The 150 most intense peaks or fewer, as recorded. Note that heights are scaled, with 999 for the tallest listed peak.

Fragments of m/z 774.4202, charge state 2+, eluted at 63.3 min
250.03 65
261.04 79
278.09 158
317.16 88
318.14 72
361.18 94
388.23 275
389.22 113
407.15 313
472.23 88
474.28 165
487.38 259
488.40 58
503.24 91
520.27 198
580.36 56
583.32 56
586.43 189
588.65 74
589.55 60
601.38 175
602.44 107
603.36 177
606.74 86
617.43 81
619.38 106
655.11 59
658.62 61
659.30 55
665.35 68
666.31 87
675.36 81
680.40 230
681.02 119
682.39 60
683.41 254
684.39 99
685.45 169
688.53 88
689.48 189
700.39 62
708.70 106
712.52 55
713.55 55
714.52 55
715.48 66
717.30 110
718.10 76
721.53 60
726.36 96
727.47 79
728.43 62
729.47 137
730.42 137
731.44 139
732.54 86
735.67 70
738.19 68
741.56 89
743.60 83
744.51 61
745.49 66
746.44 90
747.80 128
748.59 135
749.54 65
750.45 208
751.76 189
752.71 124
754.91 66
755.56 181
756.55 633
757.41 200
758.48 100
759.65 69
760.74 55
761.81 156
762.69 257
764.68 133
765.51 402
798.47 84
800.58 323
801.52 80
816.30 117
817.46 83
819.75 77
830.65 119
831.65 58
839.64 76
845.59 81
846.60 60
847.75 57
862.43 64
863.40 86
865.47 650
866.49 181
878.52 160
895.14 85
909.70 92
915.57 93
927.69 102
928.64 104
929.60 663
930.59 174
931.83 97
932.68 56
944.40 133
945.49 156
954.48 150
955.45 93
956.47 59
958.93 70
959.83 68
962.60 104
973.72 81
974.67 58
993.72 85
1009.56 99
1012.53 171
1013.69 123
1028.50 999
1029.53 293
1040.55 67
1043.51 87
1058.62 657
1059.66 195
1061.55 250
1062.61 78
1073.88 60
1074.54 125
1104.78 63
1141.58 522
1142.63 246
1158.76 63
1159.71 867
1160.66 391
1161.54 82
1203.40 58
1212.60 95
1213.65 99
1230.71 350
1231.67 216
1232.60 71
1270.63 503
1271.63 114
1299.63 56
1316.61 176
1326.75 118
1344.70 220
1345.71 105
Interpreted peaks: 317.16 is y3 | 388.23 is y4 | 487.38 is y5 | 586.43 is y6 | 685.45 is y7 | 800.58 is y8 | 929.60 is y9 | 1058.62 is y10 | 1159.71 is y11 | 580.36 is y11++ | 1230.71 is y12 | 689.48 is y13++ | 389.22 is b4 | 619.38 is b6 | 863.40 is b8 | 1061.55 is b10 | 1344.70 is b13 | 1040.55 is y10-H2O | 472.23 is b5-H2O | 601.38 is b6-H2O | 730.42 is b7-H2O | 1043.51 is b10-H2O | 1326.75 is b13-H2O | 1213.65 is b12-H2O or y12-NH3 | 765.51 is p-H2O++ | 488.40 is y5 isotope | 801.52 is y8 isotope | 930.59 is y9 isotope | 1059.66 is y10 isotope | 1062.61 is b10 isotope | 1345.71 is b13 isotope
Suggested sequence: LGFATEEDVVVALGK
Probability correct: 0.99
Calculated monoisotopic mass: 1546.8243 Da
Error: +1.0 ppm
Intensity explained: 30%
Measured neutral mass: 1546.826 Da

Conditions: Differential ultracentrifugation (10 000 S and 100 S), protein extraction, SDS-PAGE with 10 slices per lane, in-gel trypsin digestion, C18 ZipTip cleanup, Easy-nLC II nano-HPLC with LTQ Orbitrap Velos MS/MS. Recorded for this sample: run type: fraction series; organism: Methanosaeta and Candidatus Velamenicoccus archaeovorus (enrichment culture); material: cells; medium: methanogenic medium with limonene as carbon source; extract: 10 000 S pellet (10kS cells); fraction: gel slice 02. The protease here was trypsin. Spectra were acquired by CID fragmentation; the instrument was LTQ Orbitrap Velos. MS2 resolution: low (0.5 m/z tolerance).